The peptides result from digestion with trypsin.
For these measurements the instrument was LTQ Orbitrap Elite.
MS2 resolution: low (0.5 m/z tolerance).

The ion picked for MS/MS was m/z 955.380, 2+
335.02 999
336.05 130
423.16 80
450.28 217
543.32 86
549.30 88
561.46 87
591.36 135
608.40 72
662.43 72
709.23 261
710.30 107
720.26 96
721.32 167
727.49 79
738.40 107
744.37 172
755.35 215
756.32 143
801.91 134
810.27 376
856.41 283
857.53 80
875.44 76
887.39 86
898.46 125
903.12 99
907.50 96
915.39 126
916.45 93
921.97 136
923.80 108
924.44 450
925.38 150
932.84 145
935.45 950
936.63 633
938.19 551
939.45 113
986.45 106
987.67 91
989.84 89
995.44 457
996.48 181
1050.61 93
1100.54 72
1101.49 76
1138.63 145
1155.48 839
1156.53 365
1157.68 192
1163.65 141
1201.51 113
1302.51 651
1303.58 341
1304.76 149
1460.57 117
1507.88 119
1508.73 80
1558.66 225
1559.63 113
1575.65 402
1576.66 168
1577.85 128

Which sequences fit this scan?
C(cam)FDK(cam)FC(cam)ANTC(cam)VDC(cam)R [90%]

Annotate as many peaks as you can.
335.02 = y2 | 423.16 = b3 | 450.28 = y3 | 549.30 = y4 | 591.36 = b4-NH3 | 608.40 = b4 | 709.23 = y5 | 710.30 = y5 M+1 | 727.49 = a5 | 738.40 = b5-NH3 | 744.37 = y11(2+) | 755.35 = b5 | 801.91 = y12(2+) | 810.27 = y6 | 875.44 = y13(2+) | 887.39 = a6 | 898.46 = b6-NH3 | 915.39 = b6 | 916.45 = b6 M+1 | 924.44 = y7 | 925.38 = y7 M+1 | 986.45 = b7 | 995.44 = y8 | 996.48 = y8 M+1 | 1100.54 = b8 | 1155.48 = y9 | 1156.53 = y9 M+1 | 1201.51 = b9 | 1302.51 = y10 | 1303.58 = y10 M+1 | 1460.57 = b11 | 1558.66 = b12-NH3 | 1559.63 = b12-NH3 M+1 | 1575.65 = b12 | 1576.66 = b12 M+1